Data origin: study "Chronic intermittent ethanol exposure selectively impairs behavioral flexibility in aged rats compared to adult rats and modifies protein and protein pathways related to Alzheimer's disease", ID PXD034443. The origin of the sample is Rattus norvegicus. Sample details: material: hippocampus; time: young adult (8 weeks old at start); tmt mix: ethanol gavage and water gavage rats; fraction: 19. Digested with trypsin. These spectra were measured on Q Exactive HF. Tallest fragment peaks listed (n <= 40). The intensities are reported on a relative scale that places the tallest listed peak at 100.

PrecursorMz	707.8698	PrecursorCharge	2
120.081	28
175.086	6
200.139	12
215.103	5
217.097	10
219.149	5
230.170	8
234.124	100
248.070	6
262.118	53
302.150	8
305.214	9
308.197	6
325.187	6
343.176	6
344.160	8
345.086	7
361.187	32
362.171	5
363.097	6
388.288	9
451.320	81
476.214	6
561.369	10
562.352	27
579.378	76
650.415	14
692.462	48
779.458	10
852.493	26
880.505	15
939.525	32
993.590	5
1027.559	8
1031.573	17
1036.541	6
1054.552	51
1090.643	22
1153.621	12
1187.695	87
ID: NFVDSC[Carbamidomethyl]LQK[TMTpro]
Certainty: firm, 99%
Competing matches: none close
Modifications: carbamidomethylation on C6 and a TMTpro tag on K9
Precursor error: +0.3 ppm
Bond coverage: 7 of 8
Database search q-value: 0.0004
Stretches of unproven order: N1-F2
Ions assigned: 120.081 immonium F, 215.103 int VD, 234.124 a2, 248.070 int SC[Carbamidomethyl], 262.118 b2, 305.214 intact tag, 343.176 b3-H2O, 344.160 b3-NH3, 345.086 int DSC[Carbamidomethyl]-H2O, 361.187 b3, 362.171 int FVD, 363.097 int DSC[Carbamidomethyl], 451.320 y1, 476.214 b4, 561.369 y2-H2O, 562.352 y2-NH3, 579.378 y2, 692.462 y3, 852.493 y4, 939.525 y5, 1036.541 y6-H2O, 1054.552 y6, 1153.621 y7